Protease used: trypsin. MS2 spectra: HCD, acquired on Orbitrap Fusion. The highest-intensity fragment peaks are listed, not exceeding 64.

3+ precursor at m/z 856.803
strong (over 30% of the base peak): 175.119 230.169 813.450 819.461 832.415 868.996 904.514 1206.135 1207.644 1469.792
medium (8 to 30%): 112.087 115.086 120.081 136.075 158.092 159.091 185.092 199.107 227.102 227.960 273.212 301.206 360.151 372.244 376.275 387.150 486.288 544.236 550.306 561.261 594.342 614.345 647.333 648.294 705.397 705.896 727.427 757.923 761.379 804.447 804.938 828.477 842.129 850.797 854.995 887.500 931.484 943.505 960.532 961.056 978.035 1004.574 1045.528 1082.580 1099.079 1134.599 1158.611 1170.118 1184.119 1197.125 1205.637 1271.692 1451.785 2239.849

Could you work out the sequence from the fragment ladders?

Neutral mass 2567.387 Da (precursor m/z 856.803, 3+).

y ladder, starting at 19.018 for water plus a proton, read from the C-terminus:
y1 175.119: +156.101 = R
y 561.261: +386.142 = a gap, left open
y 648.294: +87.033 = S
y 761.379: +113.085 = L/I
y 832.415: +71.036 = A
y 931.484: +99.069 = V
y 1045.528: +114.044 = N
y 1158.611: +113.083 = L/I
y 1271.692: +113.081 = L/I
y 1469.792: +198.100 = possibly P + T (order not shown)
Remaining mass between the last y ion and MH+: 1098.60 = a gap, left open

The b ions, taken from the N-terminus, build up from a proton (1.007):
b1 301.206: +300.199 = A with the terminal +229.16
b2 372.244: +71.038 = A
b3 486.288: +114.044 = N
b4 614.345: +128.057 = Q
b5 727.427: +113.082 = L/I
b6 828.477: +101.050 = T
b7 943.505: +115.028 = D

b 943.505 plus y 1469.792 differs from the neutral mass plus two protons by 156.10 = R

Combined: (+229.16)-AANQLTDR[gap 198.100]LLNVALS[gap 386.142]R. These steps give only the mass of each gap. L is written for L/I.

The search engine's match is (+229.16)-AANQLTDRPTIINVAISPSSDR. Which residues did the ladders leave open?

198.100 Da is PT, whose residues add up to 198.100.
386.142 Da is PSSD, whose residues add up to 386.144.
The whole peptide comes to 2567.387 Da, against 2567.387 measured.

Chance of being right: 99%
Fragment ions: 175.12 [y1]; 561.26 [y5]; 648.29 [y6]; 761.38 [y7]; 832.42 [y8]; 931.48 [y9]; 1045.53 [y10]; 1158.61 [y11]; 1271.69 [y12]; 1469.79 [y14]; 813.45 [y15^2+]; 978.04 [y18^2+]; 1099.08 [y20^2+]; 1134.60 [y21^2+]; 301.21 [b1]; 372.24 [b2]; 486.29 [b3]; 614.35 [b4]; 727.43 [b5]; 828.48 [b6]; 943.51 [b7]; 550.31 [b8^2+]; 705.90 [b11^2+]; 819.46 [b13^2+]; 869.00 [b14^2+]; 904.51 [b15^2+]; 961.06 [b16^2+]; 1004.57 [b17^2+]; 158.09 [y1-17]; 360.15 [y3-17]; 544.24 [y5-17]; 1451.79 [y14-18]; 804.45 [y15-18^2+]; 804.94 [y15-17^2+]; 1082.58 [b8-17]; 273.21 [a1]; 850.80 [prec-18^3+]; 185.09 [int(SP)]; 199.11 [int(PT)]; 387.15 [int(PSSD)]; 112.09 [imm. R-17]; 230.17 [cleaved tag]